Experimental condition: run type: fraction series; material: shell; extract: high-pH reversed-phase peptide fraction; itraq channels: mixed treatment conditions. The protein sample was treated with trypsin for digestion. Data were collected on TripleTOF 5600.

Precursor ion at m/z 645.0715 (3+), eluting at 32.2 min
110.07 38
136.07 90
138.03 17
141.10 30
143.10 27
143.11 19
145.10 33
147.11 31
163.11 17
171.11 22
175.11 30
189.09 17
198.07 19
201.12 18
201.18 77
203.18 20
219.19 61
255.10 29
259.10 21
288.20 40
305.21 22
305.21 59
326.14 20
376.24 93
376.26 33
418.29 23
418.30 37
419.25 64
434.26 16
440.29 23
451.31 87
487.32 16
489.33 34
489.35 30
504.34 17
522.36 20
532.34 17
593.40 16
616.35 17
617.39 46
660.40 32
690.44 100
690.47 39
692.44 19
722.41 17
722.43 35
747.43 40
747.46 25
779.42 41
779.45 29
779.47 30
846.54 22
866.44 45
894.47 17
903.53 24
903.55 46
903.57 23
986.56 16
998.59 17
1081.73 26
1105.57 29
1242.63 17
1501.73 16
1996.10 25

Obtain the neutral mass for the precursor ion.
In daltons, 1932.193, from (m/z − 1.00728) × 3.

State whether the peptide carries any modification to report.
Yes. Mods: an iTRAQ 8-plex tag on the N-terminus and an iTRAQ 8-plex tag on K13.

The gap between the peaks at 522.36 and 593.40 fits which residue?
The gap equals 71.04 and corresponds to alanine (A), which has a residue mass of 71.04.

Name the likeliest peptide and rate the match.
[+304.2054]-ISIEVGIQVPAAK[+304.2054] [confident, 99%]

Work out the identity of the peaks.
418.30 [b1], 451.31 [y1], 487.32 [b2-18], 522.36 [y2], 593.40 [y3], 690.44 [y4], 747.46 [b4], 846.54 [b5], 903.55 [b6]